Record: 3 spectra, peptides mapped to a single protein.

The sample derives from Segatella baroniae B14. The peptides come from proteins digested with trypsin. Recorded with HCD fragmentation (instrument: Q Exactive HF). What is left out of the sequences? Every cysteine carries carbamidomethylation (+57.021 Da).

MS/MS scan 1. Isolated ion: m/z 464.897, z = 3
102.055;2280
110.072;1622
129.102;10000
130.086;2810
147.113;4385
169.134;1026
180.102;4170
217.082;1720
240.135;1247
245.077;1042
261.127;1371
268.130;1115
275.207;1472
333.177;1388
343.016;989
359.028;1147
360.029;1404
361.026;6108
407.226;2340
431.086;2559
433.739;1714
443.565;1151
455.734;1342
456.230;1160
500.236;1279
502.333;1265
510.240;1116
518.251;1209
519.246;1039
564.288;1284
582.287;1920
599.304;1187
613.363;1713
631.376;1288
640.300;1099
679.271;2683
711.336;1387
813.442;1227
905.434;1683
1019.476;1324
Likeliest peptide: IM(+15.99)LNSNQDKGEK, very high
Fragment annotation: imm. E 102.055 | y1-18 129.102 | y1-17 130.086 | y1 147.113 | b2 261.127 | y3 333.177 | parent-64^3 443.565 | y9^2 510.240 | y11^2 640.300 | y8 905.434 | y9 1019.476

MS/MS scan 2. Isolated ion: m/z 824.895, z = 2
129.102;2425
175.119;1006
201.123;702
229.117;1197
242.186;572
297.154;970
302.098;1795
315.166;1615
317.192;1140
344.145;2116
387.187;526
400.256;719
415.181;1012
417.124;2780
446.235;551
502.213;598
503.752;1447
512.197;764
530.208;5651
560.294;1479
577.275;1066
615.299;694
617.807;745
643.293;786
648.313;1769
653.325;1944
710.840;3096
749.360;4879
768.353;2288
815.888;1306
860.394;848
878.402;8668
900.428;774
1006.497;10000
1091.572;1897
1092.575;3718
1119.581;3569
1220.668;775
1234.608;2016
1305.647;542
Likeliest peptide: IDDADIKETAMEAAR, very high
Fragment annotation: y1 175.119 | a2 201.123 | b2 229.117 | internal IK 242.186 | internal DDA 302.098 | y3 317.192 | b3 344.145 | a4 387.187 | b4 415.181 | internal DDAD 417.124 | y4 446.235 | a5 502.213 | y9^2 503.752 | b5-18 512.197 | b5 530.208 | y10^2 560.294 | y5 577.275 | a6 615.299 | y11^2 617.807 | b6 643.293 | y6 648.313 | y12^2 653.325 | y13^2 710.840 | y7 749.360 | y14^2 768.353 | parent-18^2 815.888 | y8-18 860.394 | y8 878.402 | b8 900.428 | y9 1006.497 | y10 1119.581 | y11 1234.608 | y12 1305.647

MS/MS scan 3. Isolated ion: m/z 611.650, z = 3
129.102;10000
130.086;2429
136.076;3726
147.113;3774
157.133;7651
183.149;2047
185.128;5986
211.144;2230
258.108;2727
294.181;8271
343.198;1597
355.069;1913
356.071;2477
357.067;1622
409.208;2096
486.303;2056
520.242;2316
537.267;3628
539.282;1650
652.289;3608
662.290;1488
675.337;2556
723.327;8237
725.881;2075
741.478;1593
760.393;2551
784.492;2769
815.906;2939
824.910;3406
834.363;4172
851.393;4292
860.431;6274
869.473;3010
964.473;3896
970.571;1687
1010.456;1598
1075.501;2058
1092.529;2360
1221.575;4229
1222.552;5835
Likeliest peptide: IAEGLKEQLQADQDFK, very high
Fragment annotation: y1-18 129.102 | y1-17 130.086 | y1 147.113 | a2 157.133 | b2 185.128 | internal EQ 258.108 | y2 294.181 | y3 409.208 | y4-17 520.242 | y4 537.267 | y5 652.289 | y11^2 675.337 | y6 723.327 | y13^2 760.393 | y14-18^2 815.906 | y14^2 824.910 | y7-17 834.363 | y7 851.393 | y15^2 860.431 | b8 869.473 | y8 964.473 | y9-17 1075.501 | y9 1092.529 | y10 1221.575

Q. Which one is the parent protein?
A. Trigger factor (tig, D8DZV9).

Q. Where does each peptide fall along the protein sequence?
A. IAEGLKEQLQADQDFK (287-302), IMLNSNQDKGEK (328-339), IDDADIKETAMEAAR (369-383).

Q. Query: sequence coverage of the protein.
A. Coverage 10% (43/451 residues).